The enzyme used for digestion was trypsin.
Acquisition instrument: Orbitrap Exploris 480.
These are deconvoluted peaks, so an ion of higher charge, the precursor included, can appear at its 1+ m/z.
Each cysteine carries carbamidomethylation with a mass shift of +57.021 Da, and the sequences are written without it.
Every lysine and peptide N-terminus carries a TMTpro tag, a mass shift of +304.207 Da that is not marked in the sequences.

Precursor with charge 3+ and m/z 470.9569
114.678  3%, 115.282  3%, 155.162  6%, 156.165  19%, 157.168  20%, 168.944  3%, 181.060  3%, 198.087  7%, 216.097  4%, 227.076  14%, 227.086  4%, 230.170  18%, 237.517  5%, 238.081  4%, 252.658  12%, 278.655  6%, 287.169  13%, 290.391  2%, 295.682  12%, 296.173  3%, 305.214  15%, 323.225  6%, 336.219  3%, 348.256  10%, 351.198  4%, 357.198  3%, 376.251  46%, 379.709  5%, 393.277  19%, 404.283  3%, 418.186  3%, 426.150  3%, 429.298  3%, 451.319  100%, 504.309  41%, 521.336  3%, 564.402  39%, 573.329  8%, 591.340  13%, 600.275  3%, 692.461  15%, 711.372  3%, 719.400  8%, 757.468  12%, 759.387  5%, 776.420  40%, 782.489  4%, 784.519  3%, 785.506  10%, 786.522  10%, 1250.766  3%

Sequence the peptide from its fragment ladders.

The precursor ion at m/z 470.9569 carries charge 3+, so its neutral mass is 1409.849 Da.

y ladder, read from the C-terminal end, beginning with water plus a proton (19.018):
y1 451.319: +432.301 = K(+304.21)
y2 564.402: +113.083 = L/I
y(n) 692.461: +128.059 = a gap that may be Q, or A + G (this step gives no order)
Delta mass, final y ion to intact peptide (MH+): 718.40 = a gap (residues unknown)

b ladder, read from the N-terminal end, beginning with a proton (1.007):
b1 376.251: +375.244 = A with the terminal +304.21
b2 504.309: +128.058 = Q
b3 591.340: +87.031 = S
b4 719.400: +128.060 = Q
b5 776.420: +57.020 = G
From: last b ion; to: whole peptide (MH+ - H2O); difference: 616.43 = a gap (residues unknown)

Between the cleavages of b 776.420 and y 564.402, by the precursor mass: 71.04 = A

The match is the peptide AQSQGALK. Its calculated mass is 1409.849 Da. The ladders do not distinguish L from I.

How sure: near certain
Peak assignments:
451.319	y1
376.251	b1
504.309	b2
776.420	b5
564.402	y2
692.461	y4
305.214	intact tag
591.340	b3
348.256	a1
573.329	b3-H2O
719.400	b4
198.087	internal QS-H2O
759.387	b5-NH3
216.097	internal QS